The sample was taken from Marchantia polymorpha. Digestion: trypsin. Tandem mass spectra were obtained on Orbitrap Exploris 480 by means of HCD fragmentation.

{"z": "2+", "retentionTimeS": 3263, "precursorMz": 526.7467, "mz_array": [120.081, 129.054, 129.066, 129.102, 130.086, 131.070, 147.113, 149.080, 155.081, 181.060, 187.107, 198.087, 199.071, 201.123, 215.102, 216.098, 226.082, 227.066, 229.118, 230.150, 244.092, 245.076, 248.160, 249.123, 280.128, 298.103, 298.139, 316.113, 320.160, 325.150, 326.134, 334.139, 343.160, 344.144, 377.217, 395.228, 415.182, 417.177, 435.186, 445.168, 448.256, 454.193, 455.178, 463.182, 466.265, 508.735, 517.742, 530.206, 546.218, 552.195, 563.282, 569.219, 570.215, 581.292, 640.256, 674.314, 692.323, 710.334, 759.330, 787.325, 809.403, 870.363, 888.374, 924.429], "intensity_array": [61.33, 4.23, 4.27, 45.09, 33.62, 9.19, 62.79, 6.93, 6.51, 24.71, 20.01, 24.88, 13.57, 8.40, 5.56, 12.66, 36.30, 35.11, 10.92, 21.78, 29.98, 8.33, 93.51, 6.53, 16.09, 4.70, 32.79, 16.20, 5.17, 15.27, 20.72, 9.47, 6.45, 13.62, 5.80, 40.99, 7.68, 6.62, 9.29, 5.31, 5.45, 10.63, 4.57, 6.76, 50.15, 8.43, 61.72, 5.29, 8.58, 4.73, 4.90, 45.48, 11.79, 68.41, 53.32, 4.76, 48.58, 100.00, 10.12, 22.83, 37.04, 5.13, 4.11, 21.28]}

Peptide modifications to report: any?
The answer is no.

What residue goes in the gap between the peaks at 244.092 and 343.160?
The peaks are 99.068 apart, matching valine (V) with residue mass 99.068.

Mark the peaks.
147.113 [y1 +K], 248.160 [y2 +T], 395.228 [y3 +F], 466.265 [y4 +A], 581.292 [y5 +D], 710.334 [y6 +E], 809.403 [y7 +V], 924.429 [y8 +D], 244.092 [b2 +QD], 343.160 [b3 +V], 129.102 [y1-H2O], 130.086 [y1-NH3], 230.150 [y2-H2O], 377.217 [y3-H2O], 448.256 [y4-H2O], 563.282 [y5-H2O], 692.323 [y6-H2O], 226.082 [b2-H2O], 227.066 [b2-NH3], 325.150 [b3-H2O], 326.134 [b3-NH3], 454.193 [b4-H2O], 455.178 [b4-NH3], 569.219 [b5-H2O], 640.256 [b6-H2O], 787.325 [b7-H2O], 888.374 [b8-H2O], 216.098 [a2], 517.742 [parent-H2O^2], 187.107 [internal DV-CO], 201.123 [internal VE-CO], 215.102 [internal DV], 229.118 [internal VE], 245.076 [internal ED], 249.123 [internal FT], 298.103 [internal EDA-H2O], 316.113 [internal EDA], 320.160 [internal AFT], 334.139 [internal DAF], 344.144 [internal DVE], 415.182 [internal VEDA], 435.186 [internal DAFT], 463.182 [internal EDAF], 120.081 [imm F]

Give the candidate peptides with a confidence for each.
{"QDVEDAFTK": "99%"}

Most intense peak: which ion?
mz=710.334; ion=y6; description=the last 6 residues (EDAFTK), charge 1+

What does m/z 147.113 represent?
At m/z 147.113 the ion is y1, which denotes the last residue (K), charge 1+.